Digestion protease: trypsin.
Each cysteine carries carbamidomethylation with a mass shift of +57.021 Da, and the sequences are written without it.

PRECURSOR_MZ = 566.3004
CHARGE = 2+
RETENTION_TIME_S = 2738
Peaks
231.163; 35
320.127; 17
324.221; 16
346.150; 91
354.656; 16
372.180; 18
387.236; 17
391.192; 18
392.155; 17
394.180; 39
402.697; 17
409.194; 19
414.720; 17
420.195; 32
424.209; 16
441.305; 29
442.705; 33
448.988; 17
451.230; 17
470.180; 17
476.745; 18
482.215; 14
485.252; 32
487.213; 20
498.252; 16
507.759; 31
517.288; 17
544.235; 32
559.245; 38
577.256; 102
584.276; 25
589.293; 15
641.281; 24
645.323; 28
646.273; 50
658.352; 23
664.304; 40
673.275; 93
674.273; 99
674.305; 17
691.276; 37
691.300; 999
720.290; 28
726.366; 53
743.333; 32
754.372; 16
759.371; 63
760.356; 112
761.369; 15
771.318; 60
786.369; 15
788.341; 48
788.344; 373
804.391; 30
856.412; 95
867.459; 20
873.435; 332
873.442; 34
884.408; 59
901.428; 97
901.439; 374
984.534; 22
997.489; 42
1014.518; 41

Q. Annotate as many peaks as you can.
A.
b3 320.127
b6 2+ 346.150
y4 441.305
b8-NH3 2+ 442.705
b8 2+ 451.230
int(DKEN) 487.213
b9 2+ 507.759
b5-H2O 559.245
b5 577.256
b6-NH3 674.273
b6 691.300
a7 760.356
b7-NH3 771.318
b7 788.344
a8 873.442
b8-NH3 884.408
b8 901.439
y9 984.534
b9-NH3 997.489
b9 1014.518

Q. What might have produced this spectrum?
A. {"FGDKENPLLV": "very high"}